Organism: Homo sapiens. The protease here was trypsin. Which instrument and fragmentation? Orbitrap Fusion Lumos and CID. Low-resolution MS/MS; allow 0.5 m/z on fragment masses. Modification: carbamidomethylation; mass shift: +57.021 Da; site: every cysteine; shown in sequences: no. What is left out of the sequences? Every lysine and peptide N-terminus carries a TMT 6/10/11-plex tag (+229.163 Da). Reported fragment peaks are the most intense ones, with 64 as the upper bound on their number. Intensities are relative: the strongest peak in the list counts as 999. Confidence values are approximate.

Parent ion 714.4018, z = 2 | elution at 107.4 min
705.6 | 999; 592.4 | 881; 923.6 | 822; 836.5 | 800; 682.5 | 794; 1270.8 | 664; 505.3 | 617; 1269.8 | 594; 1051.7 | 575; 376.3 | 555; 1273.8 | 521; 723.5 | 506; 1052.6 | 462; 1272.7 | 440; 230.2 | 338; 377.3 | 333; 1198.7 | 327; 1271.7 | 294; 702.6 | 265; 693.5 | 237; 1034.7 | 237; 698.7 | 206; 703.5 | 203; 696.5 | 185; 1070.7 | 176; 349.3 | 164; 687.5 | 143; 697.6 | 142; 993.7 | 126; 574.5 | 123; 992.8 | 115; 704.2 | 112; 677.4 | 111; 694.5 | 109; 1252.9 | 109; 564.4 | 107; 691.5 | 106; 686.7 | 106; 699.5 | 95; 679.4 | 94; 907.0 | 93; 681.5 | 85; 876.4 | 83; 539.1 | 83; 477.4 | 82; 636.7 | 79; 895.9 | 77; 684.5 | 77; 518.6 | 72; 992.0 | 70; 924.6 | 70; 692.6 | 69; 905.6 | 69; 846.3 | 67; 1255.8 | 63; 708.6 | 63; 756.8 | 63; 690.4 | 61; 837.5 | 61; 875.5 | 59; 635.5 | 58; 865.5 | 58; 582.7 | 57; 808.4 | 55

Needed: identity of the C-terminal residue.
It is lysine (K).

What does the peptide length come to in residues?
The peptide has 8 residues.

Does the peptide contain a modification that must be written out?
The answer is no.

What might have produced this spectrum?
FQSLMSEK
Chance of being right: 0.99

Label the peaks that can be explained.
349.3,a1
376.3,y1
477.4,a2
505.3,y2 or b2
564.4,a3
574.5,b3-H2O or y3-H2O
592.4,y3 or b3
687.5,b4-H2O
705.6,p-H2O^2
723.5,y4
808.4,a5
836.5,y5
837.5,y5 isotope
923.6,y6
924.6,y6 isotope
1034.7,y7-NH3 or b7-H2O
1051.7,y7

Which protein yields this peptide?
Golgin subfamily B member 1 (GOLGB1, Q14789), residues 1742 to 1749.

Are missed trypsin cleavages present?
No site was missed.

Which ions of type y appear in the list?
y1, y4, y5, y6 and y7.

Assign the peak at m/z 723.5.
The signal at m/z 723.5 corresponds to y4, namely the last 4 residues (MSEK), charge 1+.